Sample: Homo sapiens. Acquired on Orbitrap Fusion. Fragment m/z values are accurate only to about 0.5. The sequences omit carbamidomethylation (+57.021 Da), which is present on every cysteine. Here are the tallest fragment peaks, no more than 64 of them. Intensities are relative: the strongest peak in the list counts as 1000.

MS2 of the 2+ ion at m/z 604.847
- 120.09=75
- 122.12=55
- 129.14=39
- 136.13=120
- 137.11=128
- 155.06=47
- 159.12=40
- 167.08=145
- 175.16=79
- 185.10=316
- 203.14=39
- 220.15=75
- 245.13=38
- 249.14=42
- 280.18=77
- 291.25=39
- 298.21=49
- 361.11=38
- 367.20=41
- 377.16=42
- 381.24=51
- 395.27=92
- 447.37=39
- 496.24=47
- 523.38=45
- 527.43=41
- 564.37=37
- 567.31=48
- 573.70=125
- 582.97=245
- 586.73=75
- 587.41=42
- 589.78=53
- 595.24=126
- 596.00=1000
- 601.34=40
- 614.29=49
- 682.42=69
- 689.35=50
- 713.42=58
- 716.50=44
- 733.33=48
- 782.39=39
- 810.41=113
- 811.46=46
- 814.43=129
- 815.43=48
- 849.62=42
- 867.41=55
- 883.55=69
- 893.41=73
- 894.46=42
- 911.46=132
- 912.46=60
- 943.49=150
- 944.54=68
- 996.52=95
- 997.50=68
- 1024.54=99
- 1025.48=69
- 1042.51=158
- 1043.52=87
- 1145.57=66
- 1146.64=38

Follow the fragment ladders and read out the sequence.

Precursor m/z 604.847, charge 2+, neutral mass 1207.679 Da.

Series: y; read from: C-terminus; start: water plus a proton (19.018):
y ion 185.10: +166.08 = an unassigned stretch
y ion 298.21: +113.11 = L/I
y ion 527.43: +229.22 = perhaps D + N, or K/Q + T (order unknown)
y ion 614.29: +86.86 = S
y ion 713.42: +99.13 = V
y ion 814.43: +101.01 = T
y ion 943.49: +129.06 = E
y ion 1042.51: +99.02 = V
Last y -> MH+ (whole peptide): 166.18 = an unassigned stretch

b series, reading in from the N-terminus, initial value a proton (1.007):
b ion 395.27: +394.26 = an unassigned stretch
b ion 496.24: +100.97 = T
b ion 595.24: +99.00 = V
b ion 682.42: +87.18 = S
b ion 810.41: +127.99 = K/Q
b ion 911.46: +101.05 = T
b ion 1024.54: +113.08 = L/I
MH+ - H2O - last b ion: 166.14 = an unassigned stretch

Partial sequence: <gap 166.18>VETVS(K/Q)TL<gap 166.08>. Each L may be isoleucine.

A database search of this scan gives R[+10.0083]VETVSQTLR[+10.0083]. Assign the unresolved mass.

The gap of 166.18 is R[+10.0083], calculated 166.109.
The gap of 166.08 is R[+10.0083], calculated 166.109.
Its calculated mass is 1207.679 Da, and the precursor gives 1207.679.

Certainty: near certain
Labelled peaks: {"y(1)-H2O": 167.08, "y(1)": 185.10, "b(2)-NH3": 249.14, "y(2)-H2O": 280.18, "y(2)": 298.21, "a(3)": 367.20, "b(3)-H2O": 377.16, "y(3)-H2O": 381.24, "b(3)": 395.27, "b(4)": 496.24, "y(4)": 527.43, "a(5)": 567.31, "b(5)": 595.24, "precursor-H2O^2+": 596.00, "y(5)": 614.29, "b(6)": 682.42, "y(6)": 713.42, "a(7)": 782.39, "b(7)": 810.41, "b(7) isotope": 811.46, "y(7)": 814.43, "y(7) isotope": 815.43, "b(8)-H2O": 893.41, "b(8)": 911.46, "b(8) isotope": 912.46, "y(8)": 943.49, "y(8) isotope": 944.54, "a(9)": 996.52, "b(9)": 1024.54, "y(9)": 1042.51, "y(9) isotope": 1043.52}